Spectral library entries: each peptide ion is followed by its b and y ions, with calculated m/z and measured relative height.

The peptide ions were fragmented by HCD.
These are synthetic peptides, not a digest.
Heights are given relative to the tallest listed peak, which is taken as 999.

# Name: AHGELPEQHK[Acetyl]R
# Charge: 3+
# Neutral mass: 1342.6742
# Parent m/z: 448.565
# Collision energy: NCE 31
m/e Int. Annotation
175.119 190 y(1)
209.103 769 b(2)
241.645 180 y(3)^2
266.125 80 b(3)
303.156 50 b(6)^2
305.675 50 y(4)^2
345.224 300 y(2)
370.196 40 y(5)^2
395.167 190 b(4)
418.722 999 y(6)^2
475.264 190 y(7)^2
482.283 619 y(3)
508.251 509 b(5)
539.786 10 y(8)^2
568.296 250 y(9)^2
605.304 10 b(6)
610.342 460 y(4)
636.826 40 y(10)^2
734.347 70 b(7)
739.385 270 y(5)
836.437 689 y(6)
862.405 20 b(8)
949.521 40 y(7)

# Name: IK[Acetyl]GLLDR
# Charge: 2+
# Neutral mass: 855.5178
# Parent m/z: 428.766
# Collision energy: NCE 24
m/e Int. Annotation
175.119 60 y(1)
284.197 280 b(2)
290.146 20 y(2)
341.218 50 b(3)
372.224 210 y(6)^2
403.230 60 y(3)
454.302 20 b(4)
516.314 40 y(4)
573.336 999 y(5)
743.441 300 y(6)

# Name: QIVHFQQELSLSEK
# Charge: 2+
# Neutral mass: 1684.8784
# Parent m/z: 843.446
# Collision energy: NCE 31
m/e Int. Annotation
147.113 500 y(1)
242.150 500 b(2)
276.155 348 y(2)
341.218 87 b(3)
363.187 825 y(3)
476.271 282 y(4)
478.277 239 b(4)
505.756 65 b(8)^2
563.304 413 y(5)
625.346 217 b(5)
673.341 999 y(11)^2
676.388 109 y(6)
722.875 282 y(12)^2
805.430 195 y(7)
933.489 109 y(8)
1010.505 87 b(8)
1061.547 391 y(9)
1208.616 825 y(10)
1210.621 87 b(10)
1345.675 456 y(11)
1444.743 239 y(12)

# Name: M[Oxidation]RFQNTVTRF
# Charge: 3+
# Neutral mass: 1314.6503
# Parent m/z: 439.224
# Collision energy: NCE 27
m/e Int. Annotation
166.086 70 y(1)
261.655 20 y(4)^2
290.139 50 b(4)^2
304.144 50 b(2)
312.179 10 y(5)^2
322.187 60 y(2)
347.160 60 b(5)^2
397.684 130 b(6)^2
423.235 999 y(3)
451.212 90 b(3)
522.303 629 y(4)
575.793 20 b(9)^2
579.271 210 b(4)
584.815 20 y(9)^2
623.351 200 y(5)
693.314 180 b(5)
737.394 120 y(6)
794.361 60 b(6)

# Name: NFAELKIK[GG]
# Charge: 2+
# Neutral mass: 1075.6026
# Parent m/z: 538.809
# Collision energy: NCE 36
m/e Int. Annotation
261.156 809 y(1)
262.119 979 b(2)
333.156 659 b(3)
374.240 979 y(2)
462.198 110 b(4)
502.335 879 y(3)
615.419 739 y(4)
744.461 869 y(5)
815.499 999 y(6)